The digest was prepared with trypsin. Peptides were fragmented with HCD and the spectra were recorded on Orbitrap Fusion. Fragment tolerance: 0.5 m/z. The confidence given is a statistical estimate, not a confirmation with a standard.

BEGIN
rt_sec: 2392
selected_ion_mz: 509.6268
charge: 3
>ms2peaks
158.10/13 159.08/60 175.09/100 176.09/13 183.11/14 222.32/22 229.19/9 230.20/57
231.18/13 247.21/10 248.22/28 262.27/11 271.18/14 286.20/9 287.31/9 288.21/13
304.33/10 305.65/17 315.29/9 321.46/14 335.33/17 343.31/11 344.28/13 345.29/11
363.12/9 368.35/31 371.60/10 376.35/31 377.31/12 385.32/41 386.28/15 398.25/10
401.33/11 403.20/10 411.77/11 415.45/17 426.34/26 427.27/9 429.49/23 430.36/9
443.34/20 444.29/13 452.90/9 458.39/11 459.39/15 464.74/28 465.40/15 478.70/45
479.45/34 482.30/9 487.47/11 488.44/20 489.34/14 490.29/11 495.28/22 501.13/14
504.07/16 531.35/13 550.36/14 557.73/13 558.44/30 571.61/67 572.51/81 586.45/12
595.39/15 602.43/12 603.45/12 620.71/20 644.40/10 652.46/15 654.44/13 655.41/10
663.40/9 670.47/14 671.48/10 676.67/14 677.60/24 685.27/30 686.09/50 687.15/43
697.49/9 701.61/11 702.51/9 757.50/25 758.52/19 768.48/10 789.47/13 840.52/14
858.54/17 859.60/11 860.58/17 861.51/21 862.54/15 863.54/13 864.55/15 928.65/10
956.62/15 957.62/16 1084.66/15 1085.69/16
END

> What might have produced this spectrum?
{"[TMT6plex]-GRPETSVWPLR": 0.99}

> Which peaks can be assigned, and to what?
158.10,y1-NH3+
159.08,immonium W
175.09,y1+
222.32,b2++
288.21,y2+
385.32,y3+
386.28,y3+ M+1
426.34,b2-NH3+
427.27,b2-NH3+ M+1
429.49,b6++
443.34,b2+
478.70,b7++
571.61,b8++ or y4+
670.47,y5+
757.50,y6+
858.54,y7+
859.60,y7+ M+1
956.62,b7+
1084.66,y9+

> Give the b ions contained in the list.
b2, b6 and b7.

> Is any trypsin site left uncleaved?
No.

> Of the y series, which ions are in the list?
y1, y2, y3, y5, y6, y7 and y9.

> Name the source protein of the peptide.
Zinc finger and BTB domain-containing protein 10 (ZBTB10, Q96DT7), residues 141 to 151.